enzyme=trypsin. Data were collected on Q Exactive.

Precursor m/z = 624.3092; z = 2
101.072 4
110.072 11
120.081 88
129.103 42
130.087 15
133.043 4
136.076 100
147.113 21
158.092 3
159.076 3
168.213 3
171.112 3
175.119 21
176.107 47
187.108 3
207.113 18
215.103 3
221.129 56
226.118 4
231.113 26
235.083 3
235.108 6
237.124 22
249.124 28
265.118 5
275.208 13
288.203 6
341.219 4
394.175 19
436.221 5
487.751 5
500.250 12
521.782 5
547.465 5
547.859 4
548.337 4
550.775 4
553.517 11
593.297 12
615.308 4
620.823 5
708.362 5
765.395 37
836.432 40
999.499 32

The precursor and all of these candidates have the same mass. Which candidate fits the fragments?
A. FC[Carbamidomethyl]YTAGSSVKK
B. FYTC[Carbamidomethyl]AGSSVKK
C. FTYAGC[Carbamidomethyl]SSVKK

FTYAGC[Carbamidomethyl]SSVKK, labeled C. Matching the b and y ions to the spectrum gives 4 for A, 5 for B and 10 for C.

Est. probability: 0.99
Identified fragments: 120.081 [Imm-F], 129.103 [y1-H2O], 130.087 [y1-NH3], 133.043 [Imm-C(cam)], 136.076 [Imm-Y], 147.113 [y1], 187.108 [int. SV], 207.113 [int. YA-CO], 221.129 [a2], 231.113 [b2-H2O], 235.108 [int. YA], 237.124 [int. TY-CO], 249.124 [b2], 265.118 [int. TY], 275.208 [y2], 394.175 [b3-H2O], 500.250 [y9^2], 548.337 [y5], 550.775 [y10^2], 615.308 [parent-H2O^2], 708.362 [y6], 765.395 [y7], 836.432 [y8], 999.499 [y9]